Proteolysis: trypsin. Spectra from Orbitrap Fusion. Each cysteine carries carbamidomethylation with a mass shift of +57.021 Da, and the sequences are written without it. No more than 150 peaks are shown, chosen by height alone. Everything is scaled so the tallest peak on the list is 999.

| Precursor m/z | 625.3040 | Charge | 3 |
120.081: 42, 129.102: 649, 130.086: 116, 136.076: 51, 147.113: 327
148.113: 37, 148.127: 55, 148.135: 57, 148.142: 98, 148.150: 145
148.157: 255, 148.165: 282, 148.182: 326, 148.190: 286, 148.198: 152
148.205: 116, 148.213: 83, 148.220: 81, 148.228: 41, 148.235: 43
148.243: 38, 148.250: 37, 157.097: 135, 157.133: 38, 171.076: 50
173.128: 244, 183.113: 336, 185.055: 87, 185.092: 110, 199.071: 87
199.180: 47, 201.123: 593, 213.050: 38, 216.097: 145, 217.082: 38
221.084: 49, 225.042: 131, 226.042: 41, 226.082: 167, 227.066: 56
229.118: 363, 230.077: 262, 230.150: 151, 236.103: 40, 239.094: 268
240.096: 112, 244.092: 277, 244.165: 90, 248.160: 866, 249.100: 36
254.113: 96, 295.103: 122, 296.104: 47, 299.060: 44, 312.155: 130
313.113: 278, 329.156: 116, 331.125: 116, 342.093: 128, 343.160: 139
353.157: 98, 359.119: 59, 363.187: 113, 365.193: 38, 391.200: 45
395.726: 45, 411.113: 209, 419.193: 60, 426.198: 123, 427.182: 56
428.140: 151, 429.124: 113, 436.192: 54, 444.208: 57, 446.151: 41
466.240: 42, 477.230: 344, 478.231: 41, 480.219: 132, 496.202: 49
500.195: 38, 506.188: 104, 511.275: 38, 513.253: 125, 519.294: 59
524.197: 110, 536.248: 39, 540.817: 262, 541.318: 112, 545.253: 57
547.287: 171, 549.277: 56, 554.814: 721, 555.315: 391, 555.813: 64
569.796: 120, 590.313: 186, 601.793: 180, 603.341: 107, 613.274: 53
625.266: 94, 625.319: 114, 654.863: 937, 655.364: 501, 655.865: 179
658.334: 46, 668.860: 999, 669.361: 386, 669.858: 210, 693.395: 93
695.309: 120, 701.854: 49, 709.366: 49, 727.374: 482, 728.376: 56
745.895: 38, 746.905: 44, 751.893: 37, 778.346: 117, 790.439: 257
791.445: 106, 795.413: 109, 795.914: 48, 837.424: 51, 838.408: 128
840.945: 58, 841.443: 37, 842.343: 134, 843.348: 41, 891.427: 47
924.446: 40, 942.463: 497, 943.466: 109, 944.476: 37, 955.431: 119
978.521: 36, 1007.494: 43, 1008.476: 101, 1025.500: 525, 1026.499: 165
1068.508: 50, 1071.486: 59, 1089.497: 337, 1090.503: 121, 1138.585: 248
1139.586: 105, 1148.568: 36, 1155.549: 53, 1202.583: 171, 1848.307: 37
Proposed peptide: LDNESLIM[Oxidation]SQHLNDTK
Conf.: 99%
PTMs: oxidation on M8 | Error: +0.8 ppm | Backbone bonds with an ion: 13 of 15 | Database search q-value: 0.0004 | Measured neutral mass: 1872.890 Da
Annotation: 129.102 = y1-H2O, 130.086 = y1-NH3, 147.113 = y1, 201.123 = a2, 229.118 = b2, 230.150 = y2-H2O, 248.160 = y2, 313.113 = int(NES-H2O), 331.125 = int(NES), 343.160 = b3, 353.157 = int(SQH), 359.119 = int(DNE), 363.187 = y3, 365.193 = int(HLN), 444.208 = int(NESL), 446.151 = int(DNES), 466.240 = int(SQHL), 477.230 = y4, 478.231 = y4 isotope, 480.219 = int(HLND), 500.195 = int(M[Oxidation]SQH), 513.253 = y9-CH4SO 2+, 536.248 = y9-H2O 2+, 545.253 = y9 2+, 569.796 = y10-CH4SO 2+, 590.313 = y5, 601.793 = y10 2+, 658.334 = y11 2+, 701.854 = y12 2+, 709.366 = y6-H2O, 727.374 = y6, 728.376 = y6 isotope, 837.424 = y7-H2O, 838.408 = y7-NH3, 924.446 = y8-H2O, 942.463 = y8, 943.466 = y8 isotope, 944.476 = y8 2nd isotope, 1025.500 = y9-CH4SO, 1026.499 = y9-CH4SO isotope, 1071.486 = y9-H2O, 1089.497 = y9, 1090.503 = y9 isotope, 1138.585 = y10-CH4SO, 1139.586 = y10-CH4SO isotope, 1202.583 = y10